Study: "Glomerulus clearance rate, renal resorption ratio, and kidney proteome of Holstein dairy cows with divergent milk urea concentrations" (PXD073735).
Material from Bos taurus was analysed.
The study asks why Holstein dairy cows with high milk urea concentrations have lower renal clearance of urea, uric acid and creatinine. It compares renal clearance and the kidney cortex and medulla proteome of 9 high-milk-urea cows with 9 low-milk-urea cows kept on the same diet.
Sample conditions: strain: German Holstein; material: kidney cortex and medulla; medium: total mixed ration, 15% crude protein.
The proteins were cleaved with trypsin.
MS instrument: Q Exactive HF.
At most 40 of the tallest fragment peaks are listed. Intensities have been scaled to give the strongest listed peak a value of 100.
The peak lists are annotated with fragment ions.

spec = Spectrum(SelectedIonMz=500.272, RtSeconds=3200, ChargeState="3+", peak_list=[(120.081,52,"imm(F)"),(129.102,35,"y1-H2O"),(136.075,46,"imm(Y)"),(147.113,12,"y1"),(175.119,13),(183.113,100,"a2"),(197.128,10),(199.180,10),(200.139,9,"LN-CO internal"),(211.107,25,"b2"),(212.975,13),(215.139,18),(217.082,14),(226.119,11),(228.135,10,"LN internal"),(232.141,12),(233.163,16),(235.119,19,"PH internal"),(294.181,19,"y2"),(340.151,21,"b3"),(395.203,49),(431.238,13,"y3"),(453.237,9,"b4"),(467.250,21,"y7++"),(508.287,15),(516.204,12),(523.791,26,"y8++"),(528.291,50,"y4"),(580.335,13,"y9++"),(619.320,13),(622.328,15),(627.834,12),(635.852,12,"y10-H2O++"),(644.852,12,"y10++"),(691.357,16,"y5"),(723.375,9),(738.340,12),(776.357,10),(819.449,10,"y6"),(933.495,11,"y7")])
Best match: [-17.0265]-QVEILNKYPHFK (0.99)
Mods: cyclisation to pyroglutamate on the N-terminus
Molecular formula: C72H107N17O18
Intensity explained: 67%
Backbone bonds with an ion: 10 of 11
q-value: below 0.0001
Order taken from the database: Q1-V2
Probably mixed in: DEDRIFTNLYGR, charge 3, m/z 500.25; its peaks: y1 = 175.12, y2 = 232.14, y3 = 395.20, y4 = 508.29, b4 = 516.20, y5 = 622.33, y6 = 723.38, b6 = 776.36